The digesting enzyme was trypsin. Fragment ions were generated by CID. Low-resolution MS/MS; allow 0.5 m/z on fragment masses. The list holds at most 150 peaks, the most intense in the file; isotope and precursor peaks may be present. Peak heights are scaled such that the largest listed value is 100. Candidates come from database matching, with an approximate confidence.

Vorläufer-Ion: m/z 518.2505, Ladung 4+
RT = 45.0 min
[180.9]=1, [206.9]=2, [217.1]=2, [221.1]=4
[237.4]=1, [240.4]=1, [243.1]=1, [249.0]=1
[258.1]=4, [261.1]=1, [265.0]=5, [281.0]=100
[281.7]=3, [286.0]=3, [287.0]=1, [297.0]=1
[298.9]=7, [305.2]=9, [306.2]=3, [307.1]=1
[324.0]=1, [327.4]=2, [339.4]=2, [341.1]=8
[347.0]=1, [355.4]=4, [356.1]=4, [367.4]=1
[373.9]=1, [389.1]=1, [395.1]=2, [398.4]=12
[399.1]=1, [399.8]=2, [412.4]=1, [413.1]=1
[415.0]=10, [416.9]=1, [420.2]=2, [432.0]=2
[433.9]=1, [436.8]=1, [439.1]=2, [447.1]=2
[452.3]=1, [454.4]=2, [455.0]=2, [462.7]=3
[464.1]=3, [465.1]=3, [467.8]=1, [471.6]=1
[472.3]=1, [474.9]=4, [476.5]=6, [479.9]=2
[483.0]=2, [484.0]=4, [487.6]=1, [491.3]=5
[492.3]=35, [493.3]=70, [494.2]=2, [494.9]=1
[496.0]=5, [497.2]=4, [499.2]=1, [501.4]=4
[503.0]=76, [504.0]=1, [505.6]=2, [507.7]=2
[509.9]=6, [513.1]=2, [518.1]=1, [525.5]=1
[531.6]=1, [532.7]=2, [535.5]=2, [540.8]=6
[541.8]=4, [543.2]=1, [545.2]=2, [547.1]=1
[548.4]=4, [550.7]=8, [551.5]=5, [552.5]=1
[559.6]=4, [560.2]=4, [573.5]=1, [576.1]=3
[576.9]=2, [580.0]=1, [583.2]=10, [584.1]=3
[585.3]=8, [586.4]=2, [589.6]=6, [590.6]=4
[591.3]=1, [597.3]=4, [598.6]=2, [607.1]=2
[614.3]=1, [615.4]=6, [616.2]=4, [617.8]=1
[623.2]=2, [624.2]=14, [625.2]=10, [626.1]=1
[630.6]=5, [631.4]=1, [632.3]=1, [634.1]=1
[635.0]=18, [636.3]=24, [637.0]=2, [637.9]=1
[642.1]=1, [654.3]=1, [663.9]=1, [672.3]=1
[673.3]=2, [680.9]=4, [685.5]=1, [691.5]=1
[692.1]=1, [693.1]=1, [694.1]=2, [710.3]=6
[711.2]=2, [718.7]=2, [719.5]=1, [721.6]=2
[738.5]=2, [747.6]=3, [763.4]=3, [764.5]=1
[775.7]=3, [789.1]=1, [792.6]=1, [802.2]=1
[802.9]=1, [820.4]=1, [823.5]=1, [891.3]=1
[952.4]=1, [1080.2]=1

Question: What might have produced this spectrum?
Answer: YC(+57.02)RDDIEQVKELTDTGK (secure)

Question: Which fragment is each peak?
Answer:
624.2  y11++
583.2  y15+++
305.2  y3
550.7  y10-H2O++
710.3  b5
540.8  b8++
496.0  y9++
680.9  y12++
763.4  y7
711.2  b5 13C
420.2  y4
738.5  y13++
764.5  y7 13C

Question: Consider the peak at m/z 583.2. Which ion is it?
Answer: m/z 583.2 = y15+++; the last 15 residues (RDDIEQVKELTDTGK), charge 3+.

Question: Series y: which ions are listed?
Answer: y3, y4, y7, y9, y11, y12, y13 and y15.

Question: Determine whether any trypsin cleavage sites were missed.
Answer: The number of missed sites is 2: after R3 and K10.